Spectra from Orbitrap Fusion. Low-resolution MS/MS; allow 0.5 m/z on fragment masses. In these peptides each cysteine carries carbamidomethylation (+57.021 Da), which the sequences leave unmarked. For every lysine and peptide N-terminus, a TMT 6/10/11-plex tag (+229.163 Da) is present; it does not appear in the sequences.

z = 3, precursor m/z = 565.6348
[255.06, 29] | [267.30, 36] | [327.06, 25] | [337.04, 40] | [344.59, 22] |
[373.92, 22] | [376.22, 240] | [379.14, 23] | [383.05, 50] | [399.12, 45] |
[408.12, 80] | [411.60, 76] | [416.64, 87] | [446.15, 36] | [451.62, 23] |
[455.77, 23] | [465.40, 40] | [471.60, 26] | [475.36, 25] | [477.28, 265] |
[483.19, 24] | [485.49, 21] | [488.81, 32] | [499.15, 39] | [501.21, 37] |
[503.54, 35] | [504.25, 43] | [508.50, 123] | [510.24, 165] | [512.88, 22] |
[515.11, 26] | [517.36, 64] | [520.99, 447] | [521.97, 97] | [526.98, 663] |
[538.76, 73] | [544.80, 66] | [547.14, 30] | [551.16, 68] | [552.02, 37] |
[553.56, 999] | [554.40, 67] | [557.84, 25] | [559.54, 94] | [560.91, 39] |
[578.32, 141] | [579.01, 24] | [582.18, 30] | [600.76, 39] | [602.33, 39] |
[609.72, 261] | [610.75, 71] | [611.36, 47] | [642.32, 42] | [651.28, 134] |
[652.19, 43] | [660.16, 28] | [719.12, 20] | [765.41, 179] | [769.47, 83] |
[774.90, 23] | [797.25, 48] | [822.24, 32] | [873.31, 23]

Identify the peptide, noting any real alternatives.
FGFAIGS(ph)QTTK, 0.99

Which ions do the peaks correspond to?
[(376.22, "y1"), (416.64, "y6-H3PO4++"), (477.28, "y2"), (510.24, "b8-H3PO4++"), (553.56, "a3"), (578.32, "y3"), (609.72, "b9++"), (765.41, "b5"), (873.31, "y5")]

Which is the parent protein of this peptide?
PEST proteolytic signal-containing nuclear protein (PCNP, Q8WW12), residues 71 to 81.

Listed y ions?
y1, y2, y3 and y5.

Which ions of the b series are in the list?
b5 and b9.